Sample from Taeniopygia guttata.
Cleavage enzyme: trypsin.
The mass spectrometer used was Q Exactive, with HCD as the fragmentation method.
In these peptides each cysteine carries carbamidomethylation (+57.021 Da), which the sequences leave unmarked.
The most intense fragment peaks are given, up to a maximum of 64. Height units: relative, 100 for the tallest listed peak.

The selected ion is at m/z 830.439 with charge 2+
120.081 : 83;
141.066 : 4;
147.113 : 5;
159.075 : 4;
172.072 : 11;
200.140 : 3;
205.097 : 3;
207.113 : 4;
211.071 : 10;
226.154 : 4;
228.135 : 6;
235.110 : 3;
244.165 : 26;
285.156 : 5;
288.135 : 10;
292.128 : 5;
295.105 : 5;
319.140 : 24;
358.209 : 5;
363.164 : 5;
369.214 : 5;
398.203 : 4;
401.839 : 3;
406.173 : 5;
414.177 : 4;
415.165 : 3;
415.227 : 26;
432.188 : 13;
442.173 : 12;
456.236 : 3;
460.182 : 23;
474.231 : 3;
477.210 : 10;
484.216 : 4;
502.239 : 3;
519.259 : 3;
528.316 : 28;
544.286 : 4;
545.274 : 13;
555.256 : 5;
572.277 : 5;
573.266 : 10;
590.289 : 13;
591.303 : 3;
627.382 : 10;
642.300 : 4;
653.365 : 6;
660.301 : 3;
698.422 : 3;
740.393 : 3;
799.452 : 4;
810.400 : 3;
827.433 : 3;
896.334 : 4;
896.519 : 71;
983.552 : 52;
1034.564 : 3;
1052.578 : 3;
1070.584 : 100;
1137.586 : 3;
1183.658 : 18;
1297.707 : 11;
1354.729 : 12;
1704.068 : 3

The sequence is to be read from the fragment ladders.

The precursor ion at m/z 830.439 carries charge 2+, so its neutral mass is 1658.863 Da.

From a start of water plus a proton (19.018), the y ions read from the C-terminal end:
y1 147.113: +128.095 = K
y2 244.165: +97.052 = P
y3 358.209: +114.044 = N
y4 415.227: +57.018 = G
y5 528.316: +113.089 = L/I
y6 627.382: +99.066 = V
y7 698.422: +71.040 = A
y8 799.452: +101.030 = T
y9 896.519: +97.067 = P
y10 983.552: +87.033 = S
y11 1070.584: +87.032 = S
y12 1183.658: +113.074 = L/I
y13 1297.707: +114.049 = N
y14 1354.729: +57.022 = G
From the last y ion to the intact peptide (MH+): 305.14 = an unresolved gap

b series, reading in from the N-terminus, initial value a proton (1.007):
b2 159.075: +158.068 = a gap consistent with A + S, or G + T
b4 363.164: +204.089 = a gap consistent with F + G
b5 477.210: +114.046 = N
b6 590.289: +113.079 = L/I

b 159.075 plus y 1354.729 differs from the neutral mass plus two protons by 147.07 = F

Together the steps give {158.068}FGNLSSPTAVLGNPK, with each open stretch written as its mass. Read L as L or I.

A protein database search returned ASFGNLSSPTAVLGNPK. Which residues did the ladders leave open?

158.068: AS, 158.069 by calculation
Its calculated mass is 1658.863 Da, and the precursor gives 1658.863.

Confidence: 0.99
Peak identities:
ion	m/z
y11	1070.584
imm F	120.081
y9	896.519
y10	983.552
y5	528.316
y4	415.227
y2	244.165
int FGN	319.140
b5-NH3	460.182
y12	1183.658
b6	590.289
y14	1354.729
y13	1297.707
int GN	172.072
b6-NH3	573.266
b3-H2O	288.135
y6	627.382
b5	477.210
int NL	228.135
int SFG	292.128
y3	358.209
int PTAV	369.214
int GNL	285.156
b6-H2O	572.277
y1	147.113
int SFGN	406.173
b4	363.164
y8	799.452
b2	159.075
b2-H2O	141.066
y4-NH3	398.203
y2-H2O	226.154
y7	698.422
b7-NH3	660.301
y11-H2O	1052.578
int NL-CO	200.140
int FG	205.097